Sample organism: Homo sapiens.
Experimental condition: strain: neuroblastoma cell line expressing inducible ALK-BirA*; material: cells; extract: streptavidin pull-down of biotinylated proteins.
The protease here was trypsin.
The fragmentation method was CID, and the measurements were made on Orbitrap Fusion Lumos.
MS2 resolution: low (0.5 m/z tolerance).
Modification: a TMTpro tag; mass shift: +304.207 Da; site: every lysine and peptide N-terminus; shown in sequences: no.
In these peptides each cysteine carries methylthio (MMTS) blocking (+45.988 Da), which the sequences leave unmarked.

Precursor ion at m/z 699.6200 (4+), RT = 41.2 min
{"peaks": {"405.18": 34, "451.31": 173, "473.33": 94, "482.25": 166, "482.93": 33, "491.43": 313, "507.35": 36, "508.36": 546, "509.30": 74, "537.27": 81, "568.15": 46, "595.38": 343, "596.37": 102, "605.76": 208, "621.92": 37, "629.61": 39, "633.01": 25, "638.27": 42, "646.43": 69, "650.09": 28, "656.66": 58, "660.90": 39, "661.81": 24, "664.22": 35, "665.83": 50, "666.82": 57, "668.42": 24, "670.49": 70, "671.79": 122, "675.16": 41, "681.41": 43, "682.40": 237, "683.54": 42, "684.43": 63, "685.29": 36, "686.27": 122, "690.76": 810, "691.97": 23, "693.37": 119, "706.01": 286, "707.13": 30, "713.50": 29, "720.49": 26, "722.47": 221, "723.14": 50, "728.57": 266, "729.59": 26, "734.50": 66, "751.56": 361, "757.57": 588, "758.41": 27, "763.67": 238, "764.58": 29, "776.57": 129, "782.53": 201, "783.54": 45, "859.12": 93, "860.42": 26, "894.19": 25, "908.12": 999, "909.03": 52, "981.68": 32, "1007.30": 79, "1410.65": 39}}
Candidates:
#1 REEERS(ph)PAAPPPLPTTSSGK, 95%
PTMs: phosphorylation on S6 | Molecular formula: C105[13C]14H198N29[15N]4O41P | Calculated monoisotopic mass: 2794.4512 Da | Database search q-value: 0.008 | From protein: ALK tyrosine kinase receptor (ALK, Q9UM73) | Taxon: Homo sapiens | Measured neutral mass: 2794.451 Da | Residues the ladder does not order: R1-A8, P10-L13, P14-T15
Interpreted peaks: 451.31 = y_1 | 491.43 = y_7++ | 508.36 = y_2 | 509.30 = y_2 iso1 | 537.27 = b_6-H3PO4++ | 595.38 = y_3 | 596.37 = y_3 iso1 | 605.76 = b_13+++ or b_14-H3PO4+++ | 670.49 = b_8++ | 671.79 = b_15+++ | 682.40 = y_4 | 683.54 = y_4 iso1 | 693.37 = y_11++ or y_17+++ | 763.67 = b_18+++ | 782.53 = b_19+++ | 859.12 = b_13-H3PO4++ | 908.12 = b_13++ | 981.68 = y_7 | 1007.30 = b_15++ | 1410.65 = b_9